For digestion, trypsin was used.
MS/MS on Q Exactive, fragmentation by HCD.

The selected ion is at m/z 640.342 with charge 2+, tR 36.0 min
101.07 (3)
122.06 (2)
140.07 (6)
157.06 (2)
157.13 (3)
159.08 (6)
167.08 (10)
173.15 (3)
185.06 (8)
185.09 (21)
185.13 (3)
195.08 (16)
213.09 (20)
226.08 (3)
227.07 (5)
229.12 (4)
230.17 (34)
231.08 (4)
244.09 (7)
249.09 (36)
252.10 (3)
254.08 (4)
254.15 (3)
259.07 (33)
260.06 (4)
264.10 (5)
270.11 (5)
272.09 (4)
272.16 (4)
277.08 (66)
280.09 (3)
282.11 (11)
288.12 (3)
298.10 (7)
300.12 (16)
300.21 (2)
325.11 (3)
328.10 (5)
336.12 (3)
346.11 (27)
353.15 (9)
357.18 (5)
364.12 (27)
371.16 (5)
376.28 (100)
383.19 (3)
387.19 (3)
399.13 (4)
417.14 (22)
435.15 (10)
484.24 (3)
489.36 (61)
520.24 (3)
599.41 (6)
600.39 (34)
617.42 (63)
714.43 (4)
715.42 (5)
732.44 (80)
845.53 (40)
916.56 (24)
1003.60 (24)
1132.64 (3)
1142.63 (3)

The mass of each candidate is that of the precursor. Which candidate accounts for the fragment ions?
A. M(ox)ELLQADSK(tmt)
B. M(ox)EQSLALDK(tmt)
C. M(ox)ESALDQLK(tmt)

C: M(ox)ESALDQLK(tmt). Matching b and y ions: 4 for A, 4 for B and 11 for C.

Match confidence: 99%
Fragment assignments: y1 (376.28) | y2 (489.36) | y3 (617.42) | y4 (732.44) | y5 (845.53) | y6 (916.56) | y7 (1003.60) | y8 (1132.64) | b2 (277.08) | b3 (364.12) | b4 (435.15) | y3-H2O (599.41) | y3-NH3 (600.39) | y4-H2O (714.43) | y4-NH3 (715.42) | b2-CH4SO (213.09) | b2-H2O (259.07) | b3-CH4SO (300.12) | b3-H2O (346.11) | b4-CH4SO (371.16) | b4-H2O (417.14) | b5-CH4SO (484.24) | a2 (249.09) | a3 (336.12) | int AL-CO (157.13) | int SA (159.08) | int AL (185.13) | int LD (229.12) | int DQ (244.09) | int SAL-H2O (254.15) | int ESA-H2O (270.11) | int SAL (272.16) | int ESA (288.12) | int LDQ (357.18) | int SALD (387.19) | Imm-Q (101.07) | cleaved tag (230.17)